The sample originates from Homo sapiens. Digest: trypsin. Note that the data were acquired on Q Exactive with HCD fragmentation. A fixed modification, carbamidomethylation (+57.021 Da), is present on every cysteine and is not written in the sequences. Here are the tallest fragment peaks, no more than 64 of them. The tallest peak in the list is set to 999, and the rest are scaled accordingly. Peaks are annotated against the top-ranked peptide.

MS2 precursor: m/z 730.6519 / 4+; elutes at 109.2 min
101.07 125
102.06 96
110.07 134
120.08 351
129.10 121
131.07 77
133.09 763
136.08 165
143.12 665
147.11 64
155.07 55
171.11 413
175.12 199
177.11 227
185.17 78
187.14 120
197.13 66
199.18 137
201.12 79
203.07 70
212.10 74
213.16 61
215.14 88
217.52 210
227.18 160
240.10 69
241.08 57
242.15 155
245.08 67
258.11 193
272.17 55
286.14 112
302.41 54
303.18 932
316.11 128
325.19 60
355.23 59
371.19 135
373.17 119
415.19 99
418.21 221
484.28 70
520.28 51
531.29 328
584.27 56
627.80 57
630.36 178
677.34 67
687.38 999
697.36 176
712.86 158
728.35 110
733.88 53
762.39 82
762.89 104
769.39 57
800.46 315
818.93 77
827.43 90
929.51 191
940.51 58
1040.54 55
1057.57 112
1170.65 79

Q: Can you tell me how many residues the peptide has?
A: 26 amino acid residues.

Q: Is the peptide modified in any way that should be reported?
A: Yes. To report: a diglycine remnant of ubiquitin on K8.

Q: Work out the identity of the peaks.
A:
175.12	y1
303.18	y2
418.21	y3
531.29	y4
630.36	y5
687.38	y6
800.46	y7
929.51	y8
1057.57	y9
1170.65	y10
171.11	b2
286.14	b3
373.17	b4
584.27	b6
697.36	b7
677.34	b12^2
712.86	b13^2
762.39	b14^2
818.93	b15^2
1040.54	y9-17
520.28	y9-18^2
143.12	a2
185.17	internal VI-28
199.18	internal IL-28
203.07	internal DS
212.10	internal PN
213.16	internal VI
227.18	internal IL
240.10	internal QE-18
242.15	internal LQ
245.08	internal DE
258.11	internal QE
316.11	internal DEA
325.19	internal PNI
355.23	internal LLQ
371.19	internal LQE
415.19	internal AVDE
484.28	internal LLQE
101.07	imm. Q
102.06	imm. E
762.89	b14^2 13C

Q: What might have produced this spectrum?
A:
1. AVDSPNIK(+114.04)AVDEAVILLQEIGVLDQR: 99%

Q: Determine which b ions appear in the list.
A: b2, b3, b4, b6, b7, b12, b13, b14 and b15.

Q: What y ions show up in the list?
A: y1, y2, y3, y4, y5, y6, y7, y8, y9 and y10.

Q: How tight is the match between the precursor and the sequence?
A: m/z (calc) = 730.6501; error = +2.5 ppm.